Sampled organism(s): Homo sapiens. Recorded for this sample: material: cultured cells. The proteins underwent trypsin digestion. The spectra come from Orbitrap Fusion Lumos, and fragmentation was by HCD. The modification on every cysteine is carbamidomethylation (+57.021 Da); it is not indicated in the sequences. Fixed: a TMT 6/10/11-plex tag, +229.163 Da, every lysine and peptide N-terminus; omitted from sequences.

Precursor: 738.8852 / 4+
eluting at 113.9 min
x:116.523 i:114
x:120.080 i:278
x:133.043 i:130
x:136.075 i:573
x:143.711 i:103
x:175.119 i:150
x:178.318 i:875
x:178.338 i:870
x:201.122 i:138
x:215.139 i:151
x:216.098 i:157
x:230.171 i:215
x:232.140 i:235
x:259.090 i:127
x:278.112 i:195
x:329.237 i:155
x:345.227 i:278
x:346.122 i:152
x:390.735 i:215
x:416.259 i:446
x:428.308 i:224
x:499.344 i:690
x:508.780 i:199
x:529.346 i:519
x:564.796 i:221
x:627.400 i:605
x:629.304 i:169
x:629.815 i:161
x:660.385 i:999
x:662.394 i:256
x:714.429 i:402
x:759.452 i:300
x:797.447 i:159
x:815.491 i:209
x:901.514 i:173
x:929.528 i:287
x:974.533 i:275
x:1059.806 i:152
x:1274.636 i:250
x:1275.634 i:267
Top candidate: VVAQSTNSEEIIEGEYNTVMLAIGR
Estimated confidence: 99%
Mods: only the fixed ones
Bonds covered: 16 of 24
Observed mass: 2951.512 Da
Labelled peaks: imm Y (136.075), y1 (175.119), internal-TV (201.122), internal-QS (216.098), whole tag (230.171), y2 (232.140), internal-EE (259.090), internal-YN (278.112), b1 (329.237), y3 (345.227), internal-SEE (346.122), y4 (416.259), b2 (428.308), b3 (499.344), y5 (529.346), b4 (627.400), y6 (660.385), b5 (714.429), y7 (759.452), b6 (815.491), b7 (929.528), y9 (974.533), b10 (1274.636), b10 iso1 (1275.634)